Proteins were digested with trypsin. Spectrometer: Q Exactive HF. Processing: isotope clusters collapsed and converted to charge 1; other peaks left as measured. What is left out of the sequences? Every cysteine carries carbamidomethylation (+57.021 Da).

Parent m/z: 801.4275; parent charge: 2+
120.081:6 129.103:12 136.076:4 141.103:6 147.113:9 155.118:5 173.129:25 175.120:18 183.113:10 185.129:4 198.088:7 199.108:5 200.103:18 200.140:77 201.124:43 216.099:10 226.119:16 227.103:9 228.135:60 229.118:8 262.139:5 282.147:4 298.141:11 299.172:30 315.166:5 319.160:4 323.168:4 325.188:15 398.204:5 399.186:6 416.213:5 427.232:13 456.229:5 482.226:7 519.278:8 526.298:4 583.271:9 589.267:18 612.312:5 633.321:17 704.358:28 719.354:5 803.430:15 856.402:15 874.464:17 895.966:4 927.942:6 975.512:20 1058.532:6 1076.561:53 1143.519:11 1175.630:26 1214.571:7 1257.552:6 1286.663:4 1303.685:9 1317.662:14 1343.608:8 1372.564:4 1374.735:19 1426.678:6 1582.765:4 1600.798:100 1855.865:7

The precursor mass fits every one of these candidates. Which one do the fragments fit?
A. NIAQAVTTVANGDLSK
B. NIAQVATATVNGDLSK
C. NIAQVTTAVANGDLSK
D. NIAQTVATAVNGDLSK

NIAQVTTAVANGDLSK, listed as C. For the b and y ions, the match counts are 11 for A, 11 for B, 15 for C and 11 for D.

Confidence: 99%
Annotated peaks: y_1-H2O (129.103), y_1 (147.113), internal-VT-CO (173.129), internal-VT-H2O (183.113), internal-IA (185.129), internal-AQ (200.103), a_2 (200.140), internal-VT (201.124), b_2 (228.135), internal-DL (229.118), b_3-NH3 (282.147), b_3 (299.172), b_4 (427.232), y_5 (519.278), b_5 (526.298), y_6 (633.321), y_7 (704.358), y_8 (803.430), y_9 (874.464), y_10 (975.512), y_11 (1076.561), y_12 (1175.630), y_13-NH3 (1286.663), y_13 (1303.685), y_14 (1374.735)